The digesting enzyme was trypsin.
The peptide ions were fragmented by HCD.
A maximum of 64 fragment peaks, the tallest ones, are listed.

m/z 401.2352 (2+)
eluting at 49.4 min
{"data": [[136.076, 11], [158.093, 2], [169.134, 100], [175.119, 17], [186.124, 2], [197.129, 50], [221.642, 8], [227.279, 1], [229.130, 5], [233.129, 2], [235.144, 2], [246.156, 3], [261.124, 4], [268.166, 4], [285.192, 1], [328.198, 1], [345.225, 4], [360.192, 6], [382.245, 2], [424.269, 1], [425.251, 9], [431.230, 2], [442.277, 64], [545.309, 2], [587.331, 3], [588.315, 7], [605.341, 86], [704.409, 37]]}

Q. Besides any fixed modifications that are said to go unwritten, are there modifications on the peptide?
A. No, nothing to report.

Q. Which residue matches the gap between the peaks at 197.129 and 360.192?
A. Observed 163.063, residue mass 163.063, matched to tyrosine (Y).

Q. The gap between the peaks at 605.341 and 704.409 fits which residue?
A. The gap equals 99.068 and corresponds to valine (V), which has a residue mass of 99.068.

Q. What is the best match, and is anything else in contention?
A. PVYPVAR
Posterior probability: 99%
Next best: -

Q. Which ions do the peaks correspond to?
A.
mz,ion
169.134,a2
605.341,y5
442.277,y4
197.129,b2
704.409,y6
175.119,y1
136.076,immonium Y
425.251,y4-NH3
221.642,y4++
588.315,y5-NH3
360.192,b3
229.130,y2-NH3
345.225,y3
261.124,internal YP
268.166,internal PVA
246.156,y2
233.129,internal YP-CO
158.093,y1-NH3
431.230,internal YPVA
424.269,y4-H2O
328.198,y3-NH3

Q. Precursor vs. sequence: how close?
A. The expected m/z is 401.2345, making the error +1.7 ppm.

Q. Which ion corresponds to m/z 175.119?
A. For m/z 175.119, the assignment is y1: the last residue (R), charge 1+.